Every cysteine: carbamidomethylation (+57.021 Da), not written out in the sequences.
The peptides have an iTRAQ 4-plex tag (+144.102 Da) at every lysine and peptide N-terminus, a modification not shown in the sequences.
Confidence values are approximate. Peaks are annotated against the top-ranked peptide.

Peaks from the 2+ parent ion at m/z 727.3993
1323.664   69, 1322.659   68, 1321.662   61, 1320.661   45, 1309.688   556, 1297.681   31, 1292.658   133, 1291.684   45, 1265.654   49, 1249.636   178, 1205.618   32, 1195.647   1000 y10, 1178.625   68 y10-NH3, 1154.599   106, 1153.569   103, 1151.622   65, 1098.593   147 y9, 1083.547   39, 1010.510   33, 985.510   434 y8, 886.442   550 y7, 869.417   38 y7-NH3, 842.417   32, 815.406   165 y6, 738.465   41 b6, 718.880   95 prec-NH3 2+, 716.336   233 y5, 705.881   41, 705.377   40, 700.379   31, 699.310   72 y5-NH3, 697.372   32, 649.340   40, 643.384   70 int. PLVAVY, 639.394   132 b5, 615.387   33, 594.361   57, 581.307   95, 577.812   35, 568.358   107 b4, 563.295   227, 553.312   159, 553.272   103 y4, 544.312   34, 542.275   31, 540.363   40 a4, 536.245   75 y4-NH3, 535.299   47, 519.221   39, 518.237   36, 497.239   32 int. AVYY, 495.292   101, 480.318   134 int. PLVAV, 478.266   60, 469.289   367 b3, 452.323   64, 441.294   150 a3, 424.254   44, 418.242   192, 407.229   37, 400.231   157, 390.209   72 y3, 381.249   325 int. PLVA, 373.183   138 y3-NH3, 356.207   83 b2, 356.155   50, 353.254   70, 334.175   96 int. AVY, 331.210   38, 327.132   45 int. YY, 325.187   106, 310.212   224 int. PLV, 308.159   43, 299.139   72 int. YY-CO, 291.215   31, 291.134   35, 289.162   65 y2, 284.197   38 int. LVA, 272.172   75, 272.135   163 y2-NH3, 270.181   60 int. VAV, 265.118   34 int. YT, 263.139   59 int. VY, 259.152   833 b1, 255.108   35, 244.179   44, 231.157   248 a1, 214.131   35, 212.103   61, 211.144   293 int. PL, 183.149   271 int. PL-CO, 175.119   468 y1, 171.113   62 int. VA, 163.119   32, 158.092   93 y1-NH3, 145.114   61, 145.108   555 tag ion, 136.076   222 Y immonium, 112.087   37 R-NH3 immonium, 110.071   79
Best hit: NPLVAVYYTNR
Certainty: 99%
Elemental formula: C64[13C]3H104N17[15N]O18
Monoisotopic mass: 1452.7847 Da
Error: -0.4 ppm
Intensity explained: 68%
Backbone bonds with an ion: 10 of 10
Taxon: Mus musculus
Precursor neutral mass: 1452.784 Da
Order not fixed by the main ion series: none

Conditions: organism=Mus musculus. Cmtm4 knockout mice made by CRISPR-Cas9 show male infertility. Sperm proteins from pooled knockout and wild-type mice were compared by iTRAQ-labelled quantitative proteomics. The protease here was trypsin. Instrument of acquisition: Q Exactive.